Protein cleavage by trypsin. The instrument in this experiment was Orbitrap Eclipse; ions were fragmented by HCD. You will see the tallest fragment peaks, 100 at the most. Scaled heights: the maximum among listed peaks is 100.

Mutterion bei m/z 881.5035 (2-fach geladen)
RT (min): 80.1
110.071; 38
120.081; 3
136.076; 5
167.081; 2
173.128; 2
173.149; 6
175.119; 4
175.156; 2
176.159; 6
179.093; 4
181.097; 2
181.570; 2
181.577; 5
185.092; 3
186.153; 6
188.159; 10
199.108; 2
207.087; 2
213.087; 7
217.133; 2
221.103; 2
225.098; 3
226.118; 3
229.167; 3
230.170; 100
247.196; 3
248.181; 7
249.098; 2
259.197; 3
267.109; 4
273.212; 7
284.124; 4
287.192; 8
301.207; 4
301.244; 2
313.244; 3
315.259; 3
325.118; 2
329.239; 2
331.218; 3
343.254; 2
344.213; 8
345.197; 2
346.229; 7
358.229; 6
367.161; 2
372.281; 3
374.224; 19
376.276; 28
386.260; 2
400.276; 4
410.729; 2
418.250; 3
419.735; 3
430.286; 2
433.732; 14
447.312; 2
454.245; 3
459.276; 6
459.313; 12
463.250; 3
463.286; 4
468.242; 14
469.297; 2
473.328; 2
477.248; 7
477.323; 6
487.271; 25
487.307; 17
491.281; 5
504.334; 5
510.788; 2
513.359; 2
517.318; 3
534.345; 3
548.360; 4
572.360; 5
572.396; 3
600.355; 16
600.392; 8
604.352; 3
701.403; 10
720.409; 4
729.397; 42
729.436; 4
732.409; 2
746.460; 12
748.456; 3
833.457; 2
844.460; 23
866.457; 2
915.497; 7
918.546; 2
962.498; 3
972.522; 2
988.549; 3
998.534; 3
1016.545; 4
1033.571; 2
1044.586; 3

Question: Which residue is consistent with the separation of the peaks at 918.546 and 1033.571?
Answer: That is a gap of 115.025, so it matches aspartate (D) (residue mass 115.027).

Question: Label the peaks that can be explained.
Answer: cleaved tag 230.170 | y_1 376.276 | b_6 844.460 | b_2 374.224 | b_3 487.307 | a_3 459.313 | y_5 746.460 | b_4 600.392 | b_1 287.192 | a_2 346.229 | b_7 915.497 | y_2 477.323 | b_8 1016.545 | b_5 729.436 | y_3 548.360 | a_4 572.396 | b_8-H2O 998.534 | a_1 259.197 | a_8 988.549 | y_7 918.546 | b_3-H2O 469.297 | y_8 1033.571

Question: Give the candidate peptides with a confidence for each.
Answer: (tmt)-GSILEDATPTATK(tmt)
Assignment confidence: 0.99

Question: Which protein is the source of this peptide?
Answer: Signal-induced proliferation-associated 1-like protein 3 (Sipa1l3, G3X9J0), residues 555 to 567.

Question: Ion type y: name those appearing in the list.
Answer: y1, y2, y3, y5, y7 and y8.

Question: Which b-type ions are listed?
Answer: b1, b2, b3, b4, b5, b6, b7 and b8.